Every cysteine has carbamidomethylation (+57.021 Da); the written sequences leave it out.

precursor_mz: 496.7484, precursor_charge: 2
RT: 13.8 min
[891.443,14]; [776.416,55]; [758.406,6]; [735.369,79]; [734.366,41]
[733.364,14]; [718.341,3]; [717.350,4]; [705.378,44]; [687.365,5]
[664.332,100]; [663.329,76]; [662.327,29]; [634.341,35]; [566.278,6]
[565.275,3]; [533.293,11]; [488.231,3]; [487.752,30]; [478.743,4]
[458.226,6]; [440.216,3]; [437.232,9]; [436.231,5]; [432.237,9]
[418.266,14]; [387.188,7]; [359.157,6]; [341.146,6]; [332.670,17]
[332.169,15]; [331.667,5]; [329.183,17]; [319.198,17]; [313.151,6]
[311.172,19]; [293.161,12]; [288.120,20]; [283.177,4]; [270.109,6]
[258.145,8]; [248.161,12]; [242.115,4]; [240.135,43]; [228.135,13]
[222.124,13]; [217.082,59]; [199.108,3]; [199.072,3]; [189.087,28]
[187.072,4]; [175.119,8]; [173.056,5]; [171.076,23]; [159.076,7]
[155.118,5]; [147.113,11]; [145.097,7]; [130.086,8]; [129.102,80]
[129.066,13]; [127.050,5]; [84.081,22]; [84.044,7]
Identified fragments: 147.113 = y(1) +K, 248.161 = y(2) +T, 319.198 = y(3) +A, 418.266 = y(4) +V, 533.293 = y(5) +D, 634.341 = y(6) +T, 705.378 = y(7) +A, 776.416 = y(8) +A, 891.443 = y(9) +D, 217.082 = b(2) +TD, 288.120 = b(3) +A, 359.157 = b(4) +A, 129.102 = y(1)-18, 130.086 = y(1)-17, 258.145 = y(5)-18^2, 687.365 = y(7)-18, 758.406 = y(8)-18, 199.072 = b(2)-18, 270.109 = b(3)-18, 341.146 = b(4)-18, 189.087 = a(2), 488.231 = precursor-17^2, 387.188 = internal-ATDV, 84.081 = imm K-17
Top candidate: TDAATDVATK
Reliability: 99%
Chemical formula: C40H69N11O18
Cleavages seen: 9 of 9
Observed mass: 991.482 Da
Probable second peptide in the scan: EKAPENFR (2+, m/z 495.75): 175.119 = y(1), 329.183 = b(3), 436.231 = y(3), 565.275 = y(4), 662.327 = y(5), 733.364 = y(6)

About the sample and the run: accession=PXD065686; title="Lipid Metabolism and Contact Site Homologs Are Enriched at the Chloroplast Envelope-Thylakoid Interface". The material is from Lathyrus oleraceus. Experimental condition: material: chloroplast membrane fraction; extract: sucrose gradient membrane fraction, in-gel tryptic digest. The digesting enzyme was trypsin. Data were collected on Orbitrap Eclipse.